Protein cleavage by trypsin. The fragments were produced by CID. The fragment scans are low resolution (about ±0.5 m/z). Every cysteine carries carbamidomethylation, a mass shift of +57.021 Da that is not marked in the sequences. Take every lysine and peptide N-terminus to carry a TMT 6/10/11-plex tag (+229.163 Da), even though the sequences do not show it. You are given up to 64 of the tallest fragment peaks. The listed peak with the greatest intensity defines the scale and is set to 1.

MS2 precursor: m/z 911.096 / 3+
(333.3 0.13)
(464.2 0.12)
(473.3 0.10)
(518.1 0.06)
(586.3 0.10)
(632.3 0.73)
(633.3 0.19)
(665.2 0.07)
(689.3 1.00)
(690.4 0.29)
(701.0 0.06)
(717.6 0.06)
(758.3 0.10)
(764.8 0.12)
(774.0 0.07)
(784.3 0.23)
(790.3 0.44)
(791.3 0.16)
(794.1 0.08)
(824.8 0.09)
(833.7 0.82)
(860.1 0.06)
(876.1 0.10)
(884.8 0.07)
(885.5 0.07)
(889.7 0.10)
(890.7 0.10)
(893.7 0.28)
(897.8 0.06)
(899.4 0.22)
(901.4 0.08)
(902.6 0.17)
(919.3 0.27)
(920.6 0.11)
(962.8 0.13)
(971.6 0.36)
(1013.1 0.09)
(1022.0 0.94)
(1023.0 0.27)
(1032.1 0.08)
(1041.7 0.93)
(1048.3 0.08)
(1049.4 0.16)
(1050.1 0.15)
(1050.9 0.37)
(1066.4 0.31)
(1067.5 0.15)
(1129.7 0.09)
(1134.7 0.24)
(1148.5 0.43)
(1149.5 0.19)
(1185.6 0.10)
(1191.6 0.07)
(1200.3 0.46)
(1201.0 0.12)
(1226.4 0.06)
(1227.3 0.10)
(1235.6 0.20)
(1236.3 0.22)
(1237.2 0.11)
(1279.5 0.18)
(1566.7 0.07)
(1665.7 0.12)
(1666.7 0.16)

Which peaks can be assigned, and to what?
y4	464.2
y5-NH3	518.1
b4	586.3
y6	632.3
y6 isotope	633.3
y7	689.3
y7 isotope	690.4
b6	758.3
y8	790.3
y8 isotope	791.3
b15^2+	833.7
b16-H2O^2+	897.8
y9-H2O	901.4
y9	919.3
b17^2+	971.6
b18-H2O^2+	1013.1
b18^2+	1022.0
b19-H2O^2+	1041.7
y10-H2O	1048.3
b9 or y10-NH3	1049.4
b19^2+	1050.9
y10	1066.4
y10 isotope	1067.5
b21^2+	1134.7
b10	1148.5
b10 isotope	1149.5
b22^2+	1200.3
b23-H2O^2+	1226.4
b11 or b23^2+	1235.6
b24^2+	1279.5
b14	1566.7
b15	1665.7

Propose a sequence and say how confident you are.
VGAEGDSGFVSSEDVFETGPAMASR, probability 0.99

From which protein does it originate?
Neuronal cell adhesion molecule (Nrcam, Q810U4), residues 1088 to 1112.